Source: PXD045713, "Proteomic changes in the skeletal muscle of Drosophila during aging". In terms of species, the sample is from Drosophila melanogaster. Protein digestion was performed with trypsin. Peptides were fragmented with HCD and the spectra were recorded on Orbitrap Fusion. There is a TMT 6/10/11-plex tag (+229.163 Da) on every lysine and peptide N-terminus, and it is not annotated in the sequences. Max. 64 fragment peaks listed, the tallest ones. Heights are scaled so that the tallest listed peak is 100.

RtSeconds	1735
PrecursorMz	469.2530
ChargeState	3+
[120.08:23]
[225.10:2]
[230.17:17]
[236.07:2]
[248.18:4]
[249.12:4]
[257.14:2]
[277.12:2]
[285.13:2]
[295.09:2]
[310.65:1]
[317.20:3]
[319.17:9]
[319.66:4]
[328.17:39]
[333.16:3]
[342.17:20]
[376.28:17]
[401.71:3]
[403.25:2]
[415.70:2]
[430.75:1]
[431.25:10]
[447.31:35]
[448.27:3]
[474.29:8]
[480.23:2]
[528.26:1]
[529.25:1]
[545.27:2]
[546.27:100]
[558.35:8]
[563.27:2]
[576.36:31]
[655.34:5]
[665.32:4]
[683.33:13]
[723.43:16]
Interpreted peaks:
ion	m/z
y1+	376.28
y2+	447.31
y3+	576.36
y4+	723.43
y5++	430.75
b1+	317.20
b2+	431.25
b3+	546.27
b4+	683.33
b4++	342.17
b5++	415.70
b6++	480.23
y3-H2O+	558.35
b3-H2O+	528.26
b3-NH3+	529.25
b4-H2O+	665.32
b4-H2O++	333.16
a2+	403.25
a4+	655.34
internal-FE-CO	249.12
internal-HF-CO	257.14
internal-FE	277.12
internal-HF	285.13
immonium F	120.08
whole tag	230.17
What it could be: {"SNDHFEAK": "99%"}
Theoretical neutral mass: 1404.7403 Da
Error: -2.2 ppm
Backbone bonds with an ion: 7 of 7
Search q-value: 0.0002
Protein: FK506-binding protein 59 (Fkbp59, Q9VL78)
Location: 310-317
Species: Drosophila melanogaster
Order not shown by the fragments: none